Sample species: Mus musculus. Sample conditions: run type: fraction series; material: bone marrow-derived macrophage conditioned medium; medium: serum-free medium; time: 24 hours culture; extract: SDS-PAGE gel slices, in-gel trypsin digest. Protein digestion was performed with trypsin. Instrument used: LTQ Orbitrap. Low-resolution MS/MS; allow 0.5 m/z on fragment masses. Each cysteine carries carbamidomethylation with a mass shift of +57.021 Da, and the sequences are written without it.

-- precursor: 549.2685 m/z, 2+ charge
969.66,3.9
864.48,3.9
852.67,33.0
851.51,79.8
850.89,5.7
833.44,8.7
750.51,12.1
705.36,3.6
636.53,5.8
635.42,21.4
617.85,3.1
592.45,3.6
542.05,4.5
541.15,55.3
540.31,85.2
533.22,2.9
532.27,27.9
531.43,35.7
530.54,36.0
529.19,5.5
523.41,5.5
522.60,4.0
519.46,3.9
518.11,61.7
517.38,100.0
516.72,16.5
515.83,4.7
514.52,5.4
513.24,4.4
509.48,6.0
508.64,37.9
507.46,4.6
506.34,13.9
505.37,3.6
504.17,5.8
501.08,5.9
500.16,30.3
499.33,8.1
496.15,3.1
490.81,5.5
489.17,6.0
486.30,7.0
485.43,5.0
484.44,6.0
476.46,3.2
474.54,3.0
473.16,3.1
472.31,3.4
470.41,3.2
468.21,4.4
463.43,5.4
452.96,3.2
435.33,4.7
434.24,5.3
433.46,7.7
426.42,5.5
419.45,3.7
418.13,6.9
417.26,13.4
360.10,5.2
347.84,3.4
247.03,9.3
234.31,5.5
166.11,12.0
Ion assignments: 234.31 y2 +SK, 419.45 y4 +GK, 506.34 y5 +S, 635.42 y6 +E, 750.51 y7 +D, 851.51 y8 +T, 500.16 y9++ +M[Oxidation], 247.03 b2 +VM[Oxidation], 592.45 b5 +TDE, 864.48 b8 +SGK, 833.44 y8-H2O, 417.26 y8-H2O++, 540.31 p-H2O++, 507.46 y5 isotope, 636.53 y6 isotope, 852.67 y8 isotope
Top hit: VM[Oxidation]TDESGKSK, very high, 99%
PTMs: oxidation on M2
Theoretical neutral mass: 1096.5070 Da
Precursor error: +14.0 ppm
Explained intensity: 37%
Bonds covered: 7 of 9
Observed mass: 1096.522 Da
Stretches of unproven order: G7-K8, S9-K10